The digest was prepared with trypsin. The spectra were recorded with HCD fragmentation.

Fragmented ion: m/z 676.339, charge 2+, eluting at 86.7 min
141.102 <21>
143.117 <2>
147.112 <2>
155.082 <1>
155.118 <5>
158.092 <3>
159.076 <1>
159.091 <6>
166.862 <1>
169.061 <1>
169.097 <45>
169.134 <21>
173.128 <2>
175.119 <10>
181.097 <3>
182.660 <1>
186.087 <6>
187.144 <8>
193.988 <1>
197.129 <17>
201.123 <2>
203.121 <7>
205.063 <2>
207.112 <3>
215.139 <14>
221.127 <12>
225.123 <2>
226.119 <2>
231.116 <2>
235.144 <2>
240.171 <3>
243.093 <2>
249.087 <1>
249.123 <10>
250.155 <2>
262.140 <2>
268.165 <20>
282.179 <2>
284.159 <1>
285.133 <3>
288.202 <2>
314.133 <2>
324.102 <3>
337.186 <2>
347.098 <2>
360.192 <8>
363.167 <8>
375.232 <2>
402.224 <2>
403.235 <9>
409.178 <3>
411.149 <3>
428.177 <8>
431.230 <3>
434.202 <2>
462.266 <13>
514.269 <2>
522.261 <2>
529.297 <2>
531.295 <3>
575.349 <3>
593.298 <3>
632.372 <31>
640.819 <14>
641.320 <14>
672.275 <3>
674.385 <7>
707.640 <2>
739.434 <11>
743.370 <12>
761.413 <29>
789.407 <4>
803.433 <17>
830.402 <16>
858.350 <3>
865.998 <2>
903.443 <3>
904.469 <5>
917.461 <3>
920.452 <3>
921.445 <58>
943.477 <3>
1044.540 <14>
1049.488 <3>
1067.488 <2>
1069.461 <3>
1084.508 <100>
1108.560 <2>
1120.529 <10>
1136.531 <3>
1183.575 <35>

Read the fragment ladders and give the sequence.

The precursor ion at m/z 676.339 carries charge 2+, so its neutral mass is 1350.663 Da.

y series, C-terminal residue first, counted from water plus a proton (19.018):
y1 175.119: +156.101 = R
y2 288.202: +113.083 = L/I
y3 375.232: +87.030 = S
y4 462.266: +87.034 = S
y5 575.349: +113.083 = L/I
y6 632.372: +57.023 = G
y7 761.413: +129.041 = E
y8 921.445: +160.032 = C(+57.02)
y9 1084.508: +163.063 = Y
y10 1183.575: +99.067 = V
MH+ exceeds the last y ion by 168.10, corresponding to possibly A + P

The b ladder begins at 1.007 (a proton) and is read from the N-terminus:
b2 169.097: +168.090 = possibly A + P
b3 268.165: +99.068 = V
b4 431.230: +163.065 = Y

Partial sequence: (168.090 Da)VYC[+57.0215]EGLSSLR. I and L are not distinguished.

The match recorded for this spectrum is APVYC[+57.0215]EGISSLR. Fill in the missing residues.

168.090 Da is AP, whose residues add up to 168.090.
Its calculated mass is 1350.660 Da, and the precursor gives 1350.663.

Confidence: confident, 99%
Annotated peaks: 175.119 [y1], 288.202 [y2], 375.232 [y3], 462.266 [y4], 575.349 [y5], 632.372 [y6], 761.413 [y7], 921.445 [y8], 1084.508 [y9], 1183.575 [y10], 640.819 [y11(2+)], 169.097 [b2], 268.165 [b3], 431.230 [b4], 158.092 [y1-NH3], 1067.488 [y9-NH3], 250.155 [b3-H2O], 141.102 [a2], 240.171 [a3], 403.235 [a4], 169.134 [internal PV-CO], 173.128 [internal IS-CO], 197.129 [internal PV], 201.123 [internal IS], 324.102 [internal YC[+57.0215]], 360.192 [internal PVY], 641.320 [y11(2+) M+1]
Probably co-isolated: VMAEMDGETIVR, 2+, precursor 675.82. Ions: 231.116 [b2], 674.385 [y6], 789.407 [y7], 920.452 [y8], 1049.488 [y9], 1120.529 [y10]